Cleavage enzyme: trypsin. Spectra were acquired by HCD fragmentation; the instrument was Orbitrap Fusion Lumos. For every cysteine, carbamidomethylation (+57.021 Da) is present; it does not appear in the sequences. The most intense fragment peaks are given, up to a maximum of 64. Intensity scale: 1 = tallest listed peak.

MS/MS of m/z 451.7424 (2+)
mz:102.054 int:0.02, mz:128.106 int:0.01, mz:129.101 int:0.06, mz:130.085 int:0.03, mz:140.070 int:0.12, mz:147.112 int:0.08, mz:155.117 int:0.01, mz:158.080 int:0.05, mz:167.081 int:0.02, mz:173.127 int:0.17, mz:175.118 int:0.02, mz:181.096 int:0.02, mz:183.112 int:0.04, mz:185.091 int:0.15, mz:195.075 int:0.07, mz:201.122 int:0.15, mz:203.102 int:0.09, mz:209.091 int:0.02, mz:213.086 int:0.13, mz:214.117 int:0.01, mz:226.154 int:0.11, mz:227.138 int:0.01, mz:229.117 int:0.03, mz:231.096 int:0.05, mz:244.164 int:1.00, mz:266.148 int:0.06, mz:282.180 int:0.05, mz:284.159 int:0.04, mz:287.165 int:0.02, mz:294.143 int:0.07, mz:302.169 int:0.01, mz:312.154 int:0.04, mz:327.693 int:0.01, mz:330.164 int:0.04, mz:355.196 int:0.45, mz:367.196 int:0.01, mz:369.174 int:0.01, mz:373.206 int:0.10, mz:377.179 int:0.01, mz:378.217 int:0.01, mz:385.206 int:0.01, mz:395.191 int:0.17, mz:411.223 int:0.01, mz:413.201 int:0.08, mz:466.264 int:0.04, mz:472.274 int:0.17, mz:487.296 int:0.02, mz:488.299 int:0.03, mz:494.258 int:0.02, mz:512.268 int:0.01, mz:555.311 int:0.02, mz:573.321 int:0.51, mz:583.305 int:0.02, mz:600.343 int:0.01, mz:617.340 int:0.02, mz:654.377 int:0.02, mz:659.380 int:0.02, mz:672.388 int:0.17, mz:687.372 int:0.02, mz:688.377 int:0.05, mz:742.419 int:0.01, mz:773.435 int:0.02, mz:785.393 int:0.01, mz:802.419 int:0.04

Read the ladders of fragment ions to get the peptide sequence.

At charge 2+, a precursor m/z of 451.7424 gives a neutral mass of 901.470 Da.

From a start of water plus a proton (19.018), the y ions read from the C-terminal end:
y1 147.112: +128.094 = K
y2 244.164: +97.052 = P
y3 373.206: +129.042 = E
y4 472.274: +99.068 = V
y5 573.321: +101.047 = T
y6 672.388: +99.067 = V
y7 773.435: +101.047 = T
What remains between the final y ion and the whole peptide (MH+)? 129.04 = E

The b series goes from the N-terminus, and its starting value is a proton (1.007):
b2 231.096: +230.089 = a mass that would fit E + T
b3 330.164: +99.068 = V

The peptide in the match is ETVTVEPK, at 901.476 Da by calculation.

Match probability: 99%
Fragment matches: 147.112 = y1; 244.164 = y2; 373.206 = y3; 472.274 = y4; 573.321 = y5; 287.165 = y5²⁺; 672.388 = y6; 773.435 = y7; 231.096 = b2; 330.164 = b3; 129.101 = y1-H2O; 130.085 = y1-NH3; 226.154 = y2-H2O; 227.138 = y2-NH3; 355.196 = y3-H2O; 555.311 = y5-H2O; 654.377 = y6-H2O; 327.693 = y6-H2O²⁺; 378.217 = y7-H2O²⁺; 213.086 = b2-H2O; 312.154 = b3-H2O; 413.201 = b4-H2O; 512.268 = b5-H2O; 102.054 = a1; 203.102 = a2; 302.169 = a3; 173.127 = internal-TV-CO; 183.112 = internal-TV-H2O; 201.122 = internal-TV; 229.117 = internal-VE